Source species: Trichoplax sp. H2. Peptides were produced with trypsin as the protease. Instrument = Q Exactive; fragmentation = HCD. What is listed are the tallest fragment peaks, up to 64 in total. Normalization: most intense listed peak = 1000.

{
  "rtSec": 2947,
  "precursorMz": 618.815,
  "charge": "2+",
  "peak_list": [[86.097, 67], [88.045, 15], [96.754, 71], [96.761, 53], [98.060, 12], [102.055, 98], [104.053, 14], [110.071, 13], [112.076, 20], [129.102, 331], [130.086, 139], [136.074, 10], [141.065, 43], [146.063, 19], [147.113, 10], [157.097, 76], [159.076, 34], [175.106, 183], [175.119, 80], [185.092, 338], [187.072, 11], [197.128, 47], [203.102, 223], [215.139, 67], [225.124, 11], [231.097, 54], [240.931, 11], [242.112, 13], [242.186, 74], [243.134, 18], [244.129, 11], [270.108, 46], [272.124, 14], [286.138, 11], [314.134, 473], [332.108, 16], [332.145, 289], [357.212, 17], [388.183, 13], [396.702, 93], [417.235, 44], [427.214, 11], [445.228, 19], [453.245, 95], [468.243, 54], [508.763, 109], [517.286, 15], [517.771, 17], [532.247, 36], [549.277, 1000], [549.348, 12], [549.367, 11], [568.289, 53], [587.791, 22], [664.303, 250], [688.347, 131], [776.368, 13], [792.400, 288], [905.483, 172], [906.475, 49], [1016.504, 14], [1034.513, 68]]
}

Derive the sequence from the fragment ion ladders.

Precursor at m/z 618.815 and 2+, hence neutral mass 1235.615 Da.

y series (read from the C-terminus; start 19.018, water plus a proton):
y1 175.119: +156.101 = R
y(n) 549.277: +374.158 = a gap, left open
y(n) 664.303: +115.026 = D
y(n) 792.400: +128.097 = K
y(n) 905.483: +113.083 = L/I
The whole peptide (MH+) lies 331.14 above the last y ion, matching a gap, left open

Take a proton (1.007) as the start and read the b series from the N-terminus:
b2 203.102: +202.095 = a gap that may be A + M, or T + T (this step gives no order)
b3 332.145: +129.043 = E
b4 445.228: +113.083 = L/I
b6 688.347: +243.119 = a gap that may be D + K, or G + W, or R + S (this step gives no order)

The steps fix <gap 202.095>ELKD<gap 374.158>R, where a mass stands for residues that they leave open. Each L may be isoleucine.

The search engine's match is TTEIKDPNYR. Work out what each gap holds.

202.095 Da is TT, whose residues add up to 202.095.
374.158 Da is PNY, whose residues add up to 374.159.
Peptide mass: 1235.615 Da (calculated).

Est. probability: 0.99
Marked peaks: immonium L/I = 86.097, immonium E = 102.055, immonium Y = 136.074, a2 = 175.106, y1 = 175.119, b2-18 = 185.092, b2 = 203.102, internal-EI-28 = 215.139, internal-EI-18 = 225.124, internal-TE = 231.097, internal-IK = 242.186, internal-EI = 243.134, internal-KD = 244.129, b3-18 = 314.134, b3 = 332.145, internal-IKD = 357.212, y6^2 = 396.702, a4 = 417.235, b4-18 = 427.214, b4 = 445.228, y7^2 = 453.245, y8-18^2 = 508.763, y8^2 = 517.771, y4-17 = 532.247, y4 = 549.277, y9^2 = 568.289, y5 = 664.303, b6 = 688.347, y6 = 792.400, y7 = 905.483